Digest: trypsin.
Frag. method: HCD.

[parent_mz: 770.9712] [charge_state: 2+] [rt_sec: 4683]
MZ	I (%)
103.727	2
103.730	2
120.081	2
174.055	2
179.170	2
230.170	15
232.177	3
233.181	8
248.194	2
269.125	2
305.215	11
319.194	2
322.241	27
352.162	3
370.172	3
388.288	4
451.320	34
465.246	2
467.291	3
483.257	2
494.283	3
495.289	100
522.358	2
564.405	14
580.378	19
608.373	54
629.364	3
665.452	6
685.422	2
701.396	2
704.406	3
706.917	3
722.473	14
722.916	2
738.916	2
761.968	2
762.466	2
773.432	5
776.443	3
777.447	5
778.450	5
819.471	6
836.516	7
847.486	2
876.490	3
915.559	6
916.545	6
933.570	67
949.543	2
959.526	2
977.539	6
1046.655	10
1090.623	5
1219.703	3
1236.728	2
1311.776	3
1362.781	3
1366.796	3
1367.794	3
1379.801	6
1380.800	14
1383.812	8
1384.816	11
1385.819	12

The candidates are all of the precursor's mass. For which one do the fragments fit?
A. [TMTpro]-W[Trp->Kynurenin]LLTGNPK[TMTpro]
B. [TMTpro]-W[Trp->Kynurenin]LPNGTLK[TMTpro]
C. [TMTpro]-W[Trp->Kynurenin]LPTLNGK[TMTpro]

Best fit: B

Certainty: 90%
Peak assignments:
y1 451.320
y2 564.405
y3 665.452
y4 722.473
y5 836.516
y6 933.570
y6^2 467.291
y7 1046.655
b1 495.289
b2 608.373
b4 819.471
b5 876.490
b6 977.539
b7 1090.623
y6-H2O 915.559
y6-NH3 916.545
b6-H2O 959.526
a2 580.378
a6 949.543
prec-H2O^2 761.968
int. PNG 269.125
int. PNGT 370.172
int. PNGTL 483.257
intact tag 305.215
prec-H2O^2 isotope 762.466